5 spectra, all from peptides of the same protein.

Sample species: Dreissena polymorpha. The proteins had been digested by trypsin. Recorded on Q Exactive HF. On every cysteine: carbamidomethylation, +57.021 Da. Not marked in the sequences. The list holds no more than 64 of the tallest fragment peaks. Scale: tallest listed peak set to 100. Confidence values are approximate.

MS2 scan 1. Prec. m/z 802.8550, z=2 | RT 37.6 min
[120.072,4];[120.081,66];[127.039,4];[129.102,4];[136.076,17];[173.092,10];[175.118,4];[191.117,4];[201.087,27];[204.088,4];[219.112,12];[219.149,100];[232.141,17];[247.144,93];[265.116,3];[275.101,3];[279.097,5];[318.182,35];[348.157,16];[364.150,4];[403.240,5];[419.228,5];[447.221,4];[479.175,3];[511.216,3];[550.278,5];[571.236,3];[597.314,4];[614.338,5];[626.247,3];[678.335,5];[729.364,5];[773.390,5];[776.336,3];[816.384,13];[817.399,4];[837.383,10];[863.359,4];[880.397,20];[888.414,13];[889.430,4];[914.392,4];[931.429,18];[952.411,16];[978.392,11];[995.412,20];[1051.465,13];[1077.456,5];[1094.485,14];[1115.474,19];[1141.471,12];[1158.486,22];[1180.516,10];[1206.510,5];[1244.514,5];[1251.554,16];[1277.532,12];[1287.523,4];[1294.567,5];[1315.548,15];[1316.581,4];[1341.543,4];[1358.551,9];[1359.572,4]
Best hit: VFAEYDSDQM[Oxidation]K[Carbamyl]GR
Certainty: high, 90%
Marked peaks: {"a2": 219.15, "b2": 247.14, "immonium F": 120.08, "b3": 318.18, "AE internal": 201.09, "y9": 1158.49, "y8": 995.41, "y7": 880.40, "immonium Y": 136.08, "y2": 232.14, "FAE internal": 348.16, "y9-CH4SO": 1094.49, "y9-NH3": 1141.47, "FA internal": 219.11, "y8-NH3": 978.39, "AE-CO internal": 173.09, "y11": 1358.55, "y5-CH4SO": 614.34, "y5": 678.34, "a4": 419.23, "y3": 403.24, "y11-CH4SO": 1294.57, "YD internal": 279.10, "y4": 550.28, "y6-CH4SO": 729.36, "y11-NH3": 1341.54, "FA-CO internal": 191.12, "y7-NH3": 863.36, "y1": 175.12, "y10": 1287.52, "b4": 447.22, "AEY internal": 364.15, "y6-NH3": 776.34, "FAEY internal": 511.22, "y9-NH3++": 571.24, "AEYD internal": 479.18}

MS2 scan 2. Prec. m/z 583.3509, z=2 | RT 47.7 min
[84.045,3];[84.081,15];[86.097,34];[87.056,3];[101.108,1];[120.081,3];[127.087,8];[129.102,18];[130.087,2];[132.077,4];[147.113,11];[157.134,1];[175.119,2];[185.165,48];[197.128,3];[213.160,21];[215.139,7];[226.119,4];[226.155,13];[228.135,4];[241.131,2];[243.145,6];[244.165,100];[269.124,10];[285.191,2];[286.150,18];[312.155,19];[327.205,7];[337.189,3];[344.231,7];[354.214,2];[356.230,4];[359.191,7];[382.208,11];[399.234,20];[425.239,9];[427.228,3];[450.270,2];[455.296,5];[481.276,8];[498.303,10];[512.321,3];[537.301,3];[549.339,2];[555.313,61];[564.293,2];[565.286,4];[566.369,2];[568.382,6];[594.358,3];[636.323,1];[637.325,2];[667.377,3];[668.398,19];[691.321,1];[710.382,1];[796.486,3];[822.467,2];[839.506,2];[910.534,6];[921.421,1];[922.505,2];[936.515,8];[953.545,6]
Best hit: VLNK[Carbamyl]IPVDPK
Certainty: high, 90%
Marked peaks: {"y2": 244.17, "y5": 555.31, "a2": 185.17, "immonium L/I": 86.10, "b2": 213.16, "LNK[Carbamyl] internal": 399.23, "y6": 668.40, "PVD internal": 312.16, "NK[Carbamyl] internal": 286.15, "y1-H2O": 129.10, "immonium K-NH3": 84.08, "y2-H2O": 226.16, "y1": 147.11, "b4": 498.30, "IPVD internal": 425.24, "b4-NH3": 481.28, "y8-NH3": 936.52, "b3": 327.21, "y3": 359.19, "y8": 953.55, "LN internal": 228.14, "y5-H2O": 537.30, "PV internal": 197.13, "LNK[Carbamyl]I internal": 512.32, "b5-NH3": 594.36, "immonium N": 87.06, "y1-NH3": 130.09, "y7-NH3": 822.47, "K[Carbamyl]I internal": 285.19, "y7": 839.51, "immonium K": 101.11}

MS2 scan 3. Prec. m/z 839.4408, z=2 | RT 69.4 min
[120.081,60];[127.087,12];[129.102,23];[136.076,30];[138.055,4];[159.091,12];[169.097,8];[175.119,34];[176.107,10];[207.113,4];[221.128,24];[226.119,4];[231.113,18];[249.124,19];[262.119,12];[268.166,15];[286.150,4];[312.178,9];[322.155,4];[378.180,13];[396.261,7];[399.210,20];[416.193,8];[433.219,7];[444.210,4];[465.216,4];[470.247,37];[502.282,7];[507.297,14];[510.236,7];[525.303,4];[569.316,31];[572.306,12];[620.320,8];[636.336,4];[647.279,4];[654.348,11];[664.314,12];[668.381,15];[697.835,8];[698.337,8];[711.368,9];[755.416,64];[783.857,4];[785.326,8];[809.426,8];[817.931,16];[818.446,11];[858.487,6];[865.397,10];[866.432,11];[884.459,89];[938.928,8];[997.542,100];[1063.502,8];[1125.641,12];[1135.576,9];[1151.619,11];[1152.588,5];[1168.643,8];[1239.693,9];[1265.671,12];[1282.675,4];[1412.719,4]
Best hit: FTFNK[Carbamyl]LESVVASHR
Certainty: high, 90%
Marked peaks: {"y9": 997.54, "y8": 884.46, "y7": 755.42, "immonium F": 120.08, "y4": 470.25, "y1": 175.12, "y5": 569.32, "a2": 221.13, "y3": 399.21, "b2": 249.12, "b2-H2O": 231.11, "y6": 668.38, "b3-H2O": 378.18, "b5-NH3": 664.31, "FN internal": 262.12, "y11-NH3": 1265.67, "y10-NH3": 1151.62, "y2": 312.18, "y10": 1168.64, "FNK[Carbamyl] internal": 433.22, "b4": 510.24, "y12-NH3": 1412.72, "NK[Carbamyl] internal": 286.15, "y11": 1282.68}

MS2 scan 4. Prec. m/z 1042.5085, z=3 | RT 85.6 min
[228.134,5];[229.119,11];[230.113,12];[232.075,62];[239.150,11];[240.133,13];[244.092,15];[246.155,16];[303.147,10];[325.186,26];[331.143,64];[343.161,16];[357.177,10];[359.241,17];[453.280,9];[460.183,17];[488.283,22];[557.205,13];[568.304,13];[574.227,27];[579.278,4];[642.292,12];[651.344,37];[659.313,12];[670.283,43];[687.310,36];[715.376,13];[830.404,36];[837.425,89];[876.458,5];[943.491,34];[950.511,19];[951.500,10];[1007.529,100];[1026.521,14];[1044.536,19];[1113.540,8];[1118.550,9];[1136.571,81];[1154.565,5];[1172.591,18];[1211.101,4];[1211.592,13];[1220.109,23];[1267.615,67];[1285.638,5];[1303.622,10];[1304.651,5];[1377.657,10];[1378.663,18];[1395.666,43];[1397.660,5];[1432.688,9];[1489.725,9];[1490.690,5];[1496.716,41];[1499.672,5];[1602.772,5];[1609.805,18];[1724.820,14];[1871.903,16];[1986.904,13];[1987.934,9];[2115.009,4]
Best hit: CAVENIPVQKDFDLTQMEGIWYEIAR
Certainty: very high, 99%
Marked peaks: {"y8": 1007.53, "y6": 837.43, "y9": 1136.57, "y10": 1267.62, "b3": 331.14, "b2": 232.08, "y11": 1395.67, "b6-NH3": 670.28, "y12": 1496.72, "y5": 651.34, "b6": 687.31, "b5": 574.23, "NIP internal": 325.19, "y20++": 1220.11, "y4": 488.28, "y7": 950.51, "y11-NH3": 1378.66, "y13": 1609.81, "y3": 359.24, "b4": 460.18, "y2": 246.16, "y15": 1871.90, "VEN internal": 343.16, "EN internal": 244.09, "y14": 1724.82, "b5-NH3": 557.21, "PVQKD internal": 568.30, "y20-NH3++": 1211.59, "y16": 1986.90, "PVQKDF internal": 715.38, "TQ internal": 230.11, "a6": 659.31, "VE internal": 229.12, "y11-H2O": 1377.66, "a3": 303.15, "ENI internal": 357.18, "PVQK internal": 453.28, "y9-H2O": 1118.55, "y18-NH3++": 1113.54, "NI internal": 228.13, "b13-NH3": 1499.67, "y17": 2115.01, "y20-H2O++": 1211.10}

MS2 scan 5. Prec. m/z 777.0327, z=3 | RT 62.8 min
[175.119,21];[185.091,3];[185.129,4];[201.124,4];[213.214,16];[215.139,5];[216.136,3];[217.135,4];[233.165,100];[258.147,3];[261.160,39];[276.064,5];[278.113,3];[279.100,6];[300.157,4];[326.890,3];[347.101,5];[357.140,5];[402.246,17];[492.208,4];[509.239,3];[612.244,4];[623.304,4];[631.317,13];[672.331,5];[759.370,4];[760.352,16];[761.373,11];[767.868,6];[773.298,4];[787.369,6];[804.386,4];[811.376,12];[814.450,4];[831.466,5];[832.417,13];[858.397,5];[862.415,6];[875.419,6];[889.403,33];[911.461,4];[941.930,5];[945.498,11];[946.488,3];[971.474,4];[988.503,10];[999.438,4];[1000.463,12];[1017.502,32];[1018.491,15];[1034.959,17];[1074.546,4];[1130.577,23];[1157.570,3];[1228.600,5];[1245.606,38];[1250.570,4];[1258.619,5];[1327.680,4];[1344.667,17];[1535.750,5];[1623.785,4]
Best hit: FLADCTSW[Trp->Kynurenin]VDIKEENDLNR
Certainty: high, 90%
Marked peaks: {"a2": 233.17, "b2": 261.16, "y10": 1245.61, "y7": 889.40, "y8": 1017.50, "y9": 1130.58, "y1": 175.12, "y3": 402.25, "y11": 1344.67, "y17++": 1034.96, "y6": 760.35, "y5": 631.32, "y8-NH3": 1000.46, "y12++": 767.87, "ADC internal": 347.10, "DC internal": 276.06, "y10-NH3": 1228.60, "y15++": 941.93, "y12-NH3++": 759.37, "y10++": 623.30, "y16++": 999.44, "SW[Trp->Kynurenin]VD internal": 492.21, "LAD internal": 300.16, "LA internal": 185.13, "SW[Trp->Kynurenin] internal": 278.11}

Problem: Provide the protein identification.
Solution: Uncharacterized protein (DPMN_145644, A0A9D4J1D9).

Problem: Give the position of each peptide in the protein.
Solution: VLNKIPVDPK (60-69), CAVENIPVQKDFDLTQMEGIWYEIAR (253-278), FTFNKLESVVASHR (281-294), FLADCTSWVDIKEENDLNR (426-444), VFAEYDSDQMKGR (452-464).

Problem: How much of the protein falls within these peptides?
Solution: Residue count: 82 covered of 667 total (12%).